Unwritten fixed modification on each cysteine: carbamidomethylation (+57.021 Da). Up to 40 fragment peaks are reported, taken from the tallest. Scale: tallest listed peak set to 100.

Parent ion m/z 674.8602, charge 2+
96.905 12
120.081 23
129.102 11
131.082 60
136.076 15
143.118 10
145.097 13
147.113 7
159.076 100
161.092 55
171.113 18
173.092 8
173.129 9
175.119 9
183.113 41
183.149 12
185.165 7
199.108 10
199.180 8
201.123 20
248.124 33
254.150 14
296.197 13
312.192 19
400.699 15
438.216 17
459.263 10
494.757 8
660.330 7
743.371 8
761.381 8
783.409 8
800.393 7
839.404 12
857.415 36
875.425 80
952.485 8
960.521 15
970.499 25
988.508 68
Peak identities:
161.092 → y2 +AA
248.124 → y3 +S
199.108 → b2 +TP
312.192 → b3 +I
459.263 → b4 +F
660.330 → b7 +GGS
761.381 → b8 +T
875.425 → b10 +GG
988.508 → b11 +L
743.371 → b8-H2O
800.393 → b9-H2O
857.415 → b10-H2O
970.499 → b11-H2O
171.113 → a2
131.082 → int(TG-CO)
159.076 → int(TG)
173.129 → int(LS-CO)
183.113 → int(LS-H2O)
201.123 → int(LS)
120.081 → imm(F)
Match: TPIFGGSTGGLLSAA (prob. 0.99)
Molecular formula: C60H97N15O20
Mass error: +1.8 ppm
Backbone bonds with an ion: 9 of 14
Cleavage: one end was not made by the enzyme

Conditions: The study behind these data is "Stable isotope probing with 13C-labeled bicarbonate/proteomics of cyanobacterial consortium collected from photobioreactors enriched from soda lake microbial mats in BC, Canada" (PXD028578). The sample originates from Phormidium sp. OSCR. The sample: material: cell pellet; treatment: 13C-bicarbonate (2% 13C); setting: stirred photobioreactor, 16:8 h light:dark. The proteins were cleaved with trypsin. The fragmentation method was HCD, and the measurements were made on Q Exactive.